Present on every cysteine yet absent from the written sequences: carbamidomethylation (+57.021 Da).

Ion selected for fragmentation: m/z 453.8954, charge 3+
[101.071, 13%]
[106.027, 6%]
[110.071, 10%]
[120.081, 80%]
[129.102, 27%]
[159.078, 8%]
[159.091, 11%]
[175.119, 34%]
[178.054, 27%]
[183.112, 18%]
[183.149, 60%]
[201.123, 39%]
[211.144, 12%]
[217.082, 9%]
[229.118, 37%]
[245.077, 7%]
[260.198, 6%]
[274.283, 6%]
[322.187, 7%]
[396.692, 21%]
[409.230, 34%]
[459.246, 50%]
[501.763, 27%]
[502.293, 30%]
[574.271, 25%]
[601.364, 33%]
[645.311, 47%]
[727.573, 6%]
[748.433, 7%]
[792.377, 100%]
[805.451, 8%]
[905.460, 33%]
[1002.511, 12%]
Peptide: LDEPIFADHFR - confident
Modified residues: none
Calculated mass: 1358.6619 Da
Cleavages seen: 9 of 10
Protein: 5-methyltetrahydropteroyltriglutamate-homocysteine S-methyltransferase (RAM_01990, A0A9R0NQR9)
Residues: 113-123
Observed mass: 1358.664 Da
Stretches of unproven order: L1-D2
Peaks accounted for:
ion	m/z
y1	175.119
y2	322.187
y3	459.246
y4	574.271
y5	645.311
y6	792.377
y6++	396.692
y7	905.460
y8	1002.511
y8++	501.763
b2	229.118
a2	201.123
internal-PI-CO	183.149
internal-PI	211.144
internal-DE-CO	217.082
internal-DE	245.077
immonium H	110.071
immonium F	120.081

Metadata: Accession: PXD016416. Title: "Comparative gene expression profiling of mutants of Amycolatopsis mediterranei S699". Origin (species): Amycolatopsis mediterranei S699. Sample conditions: material: cells. Proteins were subjected to digestion with trypsin. Spectra were acquired on Q Exactive.